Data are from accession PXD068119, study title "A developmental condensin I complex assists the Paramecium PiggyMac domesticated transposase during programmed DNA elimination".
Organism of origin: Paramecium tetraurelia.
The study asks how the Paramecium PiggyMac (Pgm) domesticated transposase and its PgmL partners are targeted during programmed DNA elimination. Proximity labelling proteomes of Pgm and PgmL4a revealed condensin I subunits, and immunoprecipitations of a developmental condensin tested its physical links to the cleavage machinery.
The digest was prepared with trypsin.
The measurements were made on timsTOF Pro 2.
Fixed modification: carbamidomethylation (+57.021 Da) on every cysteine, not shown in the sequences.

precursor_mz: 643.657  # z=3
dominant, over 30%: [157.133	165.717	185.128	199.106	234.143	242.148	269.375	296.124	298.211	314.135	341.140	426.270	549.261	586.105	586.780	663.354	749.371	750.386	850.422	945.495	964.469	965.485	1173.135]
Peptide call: IAIQPSEPENTSINSNSK
How sure: 0.90
Elemental formula: C80H133N23O32
Monoisotopic mass: 1927.9487 Da
Bonds covered: 8 of 17
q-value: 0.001
Protein: PiggyBac transposable element-derived protein domain-containing protein (GSPATT00018551001, A0DMT0)
Residues: 680-697
Taxon: Paramecium tetraurelia
Precursor neutral mass: 1927.949 Da
Peak assignments: 157.13 (a2); 185.13 (b2); 234.14 (y2); 242.15 (internal-IQ); 296.12 (internal-PSE-H2O); 298.21 (b3); 314.14 (internal-PSE); 426.27 (b4); 549.26 (y5); 586.78 (y11-H2O 2+); 749.37 (y7); 850.42 (y8); 964.47 (y9); 965.49 (b9)